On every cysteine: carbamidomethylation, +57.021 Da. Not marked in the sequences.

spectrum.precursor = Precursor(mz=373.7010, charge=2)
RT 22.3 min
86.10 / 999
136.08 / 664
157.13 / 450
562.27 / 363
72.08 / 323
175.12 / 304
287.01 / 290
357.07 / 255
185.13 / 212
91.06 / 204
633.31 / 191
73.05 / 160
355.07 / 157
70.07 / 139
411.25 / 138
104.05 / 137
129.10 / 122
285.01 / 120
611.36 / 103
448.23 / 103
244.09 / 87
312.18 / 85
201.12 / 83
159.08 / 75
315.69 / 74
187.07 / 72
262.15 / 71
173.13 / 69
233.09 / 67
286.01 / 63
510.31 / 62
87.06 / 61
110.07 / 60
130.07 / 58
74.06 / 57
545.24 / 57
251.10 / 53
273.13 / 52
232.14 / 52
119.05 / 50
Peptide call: MGNLVGR [70%]; alternatively MGVVGAGR [15%]
What each peak is for the first candidate:
m/z 175.12: y1
m/z 232.14: y2
m/z 72.08: immonium V
m/z 86.10: immonium L/I
m/z 87.06: immonium N
m/z 104.05: immonium M

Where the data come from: The sample material stems from Frankia alni ACN14a. Conditions of this sample: strain: ACN14a. The protease here was trypsin. Instrument: Q Exactive.